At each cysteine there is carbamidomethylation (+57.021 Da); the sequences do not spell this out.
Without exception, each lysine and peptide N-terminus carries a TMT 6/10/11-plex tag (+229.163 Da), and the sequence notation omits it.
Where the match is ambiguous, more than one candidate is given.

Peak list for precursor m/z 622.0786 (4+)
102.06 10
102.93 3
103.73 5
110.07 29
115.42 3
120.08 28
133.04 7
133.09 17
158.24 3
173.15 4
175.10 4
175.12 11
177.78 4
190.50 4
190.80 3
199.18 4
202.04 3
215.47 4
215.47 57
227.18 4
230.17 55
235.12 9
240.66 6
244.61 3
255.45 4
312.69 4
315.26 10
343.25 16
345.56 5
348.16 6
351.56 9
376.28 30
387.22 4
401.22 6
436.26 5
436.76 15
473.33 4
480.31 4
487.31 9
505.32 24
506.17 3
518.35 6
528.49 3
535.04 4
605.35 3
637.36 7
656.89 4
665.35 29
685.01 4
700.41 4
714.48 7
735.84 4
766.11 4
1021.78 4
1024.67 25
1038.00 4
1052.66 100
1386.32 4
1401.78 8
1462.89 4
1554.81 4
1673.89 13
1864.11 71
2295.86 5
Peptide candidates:
  IHSGAKPYSCNFCEK [99%]
PTMs: only the fixed ones
Monoisotopic mass: 2484.2862 Da
Bond coverage: 10 of 14
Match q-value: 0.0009
Protein: Zinc finger protein 384 (ZNF384, Q8TF68)
Protein positions: 277-291
Taxon: Homo sapiens
Measured neutral mass: 2484.285 Da
Ions assigned: 376.28 [y1+], 505.32 [y2+], 665.35 [y3+], 343.25 [b1+], 480.31 [b2+], 240.66 [b2++], 312.69 [b4++], 1052.66 [b6+], 351.56 [b6+++], 656.89 [b8++], 700.41 [b9++], 1673.89 [b11+], 487.31 [y2-H2O+], 315.26 [a1+], 1024.67 [a6+], 348.16 [internal-PYS], 102.06 [imm(E)], 110.07 [imm(H)], 120.08 [imm(F)], 133.04 [imm(C(cam))], 230.17 [cleaved tag]

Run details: Organism: Homo sapiens. Experimental condition: strain: iPSC line with NKX2-1 GFP and SFTPC tdTomato reporters; material: iPSC-derived alveolar epithelial type 2 cells; genotype: doxycycline-inducible KRAS G12D in AAVS1; extract: whole proteome; tmt mix: doxycycline vs vehicle. The digesting enzyme was trypsin. Data acquired on Q Exactive HF-X. These are deconvoluted peaks, so an ion of higher charge, the precursor included, can appear at its 1+ m/z.